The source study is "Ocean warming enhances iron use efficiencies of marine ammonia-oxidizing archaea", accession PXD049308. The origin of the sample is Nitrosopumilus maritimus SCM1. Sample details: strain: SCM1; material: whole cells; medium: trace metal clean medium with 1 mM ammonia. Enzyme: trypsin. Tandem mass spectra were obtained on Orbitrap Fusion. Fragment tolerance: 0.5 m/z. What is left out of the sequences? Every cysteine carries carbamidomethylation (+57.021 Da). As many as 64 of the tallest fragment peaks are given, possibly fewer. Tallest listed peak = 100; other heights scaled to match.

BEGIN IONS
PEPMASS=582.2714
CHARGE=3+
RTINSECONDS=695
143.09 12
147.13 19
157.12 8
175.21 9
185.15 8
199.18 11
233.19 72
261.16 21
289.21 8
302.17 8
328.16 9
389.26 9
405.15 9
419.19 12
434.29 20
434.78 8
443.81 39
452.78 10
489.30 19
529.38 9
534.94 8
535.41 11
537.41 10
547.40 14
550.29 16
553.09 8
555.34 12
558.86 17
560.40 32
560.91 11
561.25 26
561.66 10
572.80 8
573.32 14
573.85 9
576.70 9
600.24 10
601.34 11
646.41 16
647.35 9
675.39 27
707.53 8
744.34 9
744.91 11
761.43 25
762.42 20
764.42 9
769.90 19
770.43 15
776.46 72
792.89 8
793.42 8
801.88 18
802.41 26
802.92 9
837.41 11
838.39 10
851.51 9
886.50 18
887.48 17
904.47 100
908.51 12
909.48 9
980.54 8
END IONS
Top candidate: AADGHTM(ox)HFDVITGEK (prob. 98%)
Formula: C74H113N21O26S; Calculated mass: 1743.7886 Da; Precursor error: +2.1 ppm; Share of listed intensity explained: 21%; Bond coverage: 7 of 15; Source protein: DUF2024 domain-containing protein (Nmar_1229, A9A1E6); Protein positions: 12-27; Measured neutral mass: 1743.792 Da; Order taken from the database: D3-H8, T13-E15
Identified fragments:
761.43,y7
434.29,y4
147.13,y1
801.88,y14 2+
646.41,y6
550.29,b10 2+
547.40,y5
143.09,b2
908.51,y8
419.19,b8 2+
837.41,b8 or y15 2+
600.24,b11 2+
744.34,y13 2+ or y7-NH3
909.48,y8 M+1
534.94,y14 3+
792.89,y14-H2O 2+